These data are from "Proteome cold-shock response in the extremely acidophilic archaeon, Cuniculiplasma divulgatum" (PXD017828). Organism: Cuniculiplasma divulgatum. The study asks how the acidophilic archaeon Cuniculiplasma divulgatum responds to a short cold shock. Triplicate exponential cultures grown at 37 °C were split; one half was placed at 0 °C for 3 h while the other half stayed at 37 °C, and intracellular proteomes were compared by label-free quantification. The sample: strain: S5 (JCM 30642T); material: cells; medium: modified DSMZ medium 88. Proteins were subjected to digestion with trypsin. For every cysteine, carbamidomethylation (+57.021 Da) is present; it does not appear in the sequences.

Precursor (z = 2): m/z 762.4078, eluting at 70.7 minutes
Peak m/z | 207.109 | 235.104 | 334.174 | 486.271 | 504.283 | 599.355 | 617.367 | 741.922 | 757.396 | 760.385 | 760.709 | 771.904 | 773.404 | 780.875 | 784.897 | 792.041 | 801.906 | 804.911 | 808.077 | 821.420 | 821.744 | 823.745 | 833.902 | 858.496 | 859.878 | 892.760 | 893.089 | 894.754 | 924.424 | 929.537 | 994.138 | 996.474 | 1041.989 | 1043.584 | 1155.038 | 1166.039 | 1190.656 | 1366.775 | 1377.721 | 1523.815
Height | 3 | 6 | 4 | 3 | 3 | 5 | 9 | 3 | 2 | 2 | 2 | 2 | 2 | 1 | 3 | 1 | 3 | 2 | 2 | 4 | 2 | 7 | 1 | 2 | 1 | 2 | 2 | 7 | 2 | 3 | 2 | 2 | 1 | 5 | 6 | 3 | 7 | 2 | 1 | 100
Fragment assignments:
858.50 y7
929.54 y8
1043.58 y9
1190.66 y10
235.10 b2
334.17 b3
1377.72 b12
207.11 a2
1523.82 prec
Peptide call: AYVFNANLEELIK
Confidence in the match: 90%
Runners-up: nothing close
Modified residues: none
Molecular formula: C71H110N16O21
Precursor mass error: -1.4 ppm
Neutral mass: 1522.801 Da